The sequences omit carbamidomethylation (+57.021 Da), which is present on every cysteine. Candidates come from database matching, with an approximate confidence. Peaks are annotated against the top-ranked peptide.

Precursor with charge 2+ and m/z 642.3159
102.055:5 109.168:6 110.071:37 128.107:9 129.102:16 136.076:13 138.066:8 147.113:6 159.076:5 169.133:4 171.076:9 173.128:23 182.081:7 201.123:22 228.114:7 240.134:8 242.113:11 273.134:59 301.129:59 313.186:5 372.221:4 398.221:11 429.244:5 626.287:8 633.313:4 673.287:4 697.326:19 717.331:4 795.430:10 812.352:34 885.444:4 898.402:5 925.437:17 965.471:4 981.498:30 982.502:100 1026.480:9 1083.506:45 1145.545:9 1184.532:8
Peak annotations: y1+ +Y = 182.081; y5+ = 626.287; y6+ +A = 697.326; y7+ +D = 812.352; y8+ +L = 925.437; y9+ +T = 1026.480; y10+ +G = 1083.506; b2+ +VT = 201.123; b3-H2O+ = 240.134; a2+ = 173.128; precursor-H2O++ = 633.313; immonium Y = 136.076
Suggested sequence: VTGTLDANRSSY
Confidence in the match: confident
Modified residues: none
Calculated monoisotopic mass: 1282.6153 Da
Bonds covered: 7 of 11
Protein match: Fascin (FSCN1, Q16658)
Measured neutral mass: 1282.617 Da

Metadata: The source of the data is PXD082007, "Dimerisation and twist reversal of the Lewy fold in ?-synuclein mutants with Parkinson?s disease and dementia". Organism: Homo sapiens. Proteins were proteolysed with trypsin. Peptides were fragmented with HCD.